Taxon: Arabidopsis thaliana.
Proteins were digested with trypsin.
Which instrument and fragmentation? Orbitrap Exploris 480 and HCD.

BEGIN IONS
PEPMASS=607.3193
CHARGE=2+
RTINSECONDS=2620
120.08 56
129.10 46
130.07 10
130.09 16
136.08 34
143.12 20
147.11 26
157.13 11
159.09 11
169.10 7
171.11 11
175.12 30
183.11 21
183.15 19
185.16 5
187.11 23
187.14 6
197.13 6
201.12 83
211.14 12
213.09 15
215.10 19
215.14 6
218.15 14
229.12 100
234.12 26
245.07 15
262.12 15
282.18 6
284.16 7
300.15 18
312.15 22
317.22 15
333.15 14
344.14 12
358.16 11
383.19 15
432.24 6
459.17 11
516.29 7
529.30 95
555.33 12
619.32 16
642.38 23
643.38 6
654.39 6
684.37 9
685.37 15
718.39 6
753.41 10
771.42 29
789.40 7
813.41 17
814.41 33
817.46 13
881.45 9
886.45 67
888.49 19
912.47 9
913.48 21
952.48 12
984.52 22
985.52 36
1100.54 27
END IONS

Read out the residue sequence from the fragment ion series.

The precursor m/z of 607.3193 at charge 2+ translates to a neutral mass of 1212.624 Da.

y series read C-terminus first; origin at water plus a proton (19.018):
y1 147.11: +128.09 = K
y2 218.15: +71.04 = A
y3 317.22: +99.07 = V
y4 432.24: +115.02 = D
y5 529.30: +97.06 = P
y6 642.38: +113.08 = L/I
y7 771.42: +129.04 = E
y8 886.45: +115.03 = D
y9 985.52: +99.07 = V
y10 1100.54: +115.02 = D
What is left from the last y ion to MH+: 113.09 = L/I

Match: LDVDELPDVAK, calculated mass 1212.624 Da. The steps do not tell L from I, so the letters chosen there are not shown by the ladders.

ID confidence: 0.99
What each peak is:
m/z 129.10: y1-H2O
m/z 130.09: y1-NH3
m/z 143.12: int(VA-CO)
m/z 147.11: y1
m/z 171.11: int(VA)
m/z 183.15: int(LP-CO)
m/z 187.11: int(DV-CO)
m/z 201.12: a2
m/z 211.14: int(LP)
m/z 213.09: int(PD)
m/z 215.10: int(DV)
m/z 218.15: y2
m/z 229.12: b2
m/z 312.15: int(PDV)
m/z 317.22: y3
m/z 344.14: int(VDE)
m/z 358.16: int(DEL)
m/z 383.19: int(PDVA)
m/z 432.24: y4
m/z 459.17: int(DVDE)
m/z 529.30: y5
m/z 642.38: y6
m/z 753.41: y7-H2O
m/z 771.42: y7
m/z 886.45: y8
m/z 985.52: y9
m/z 1100.54: y10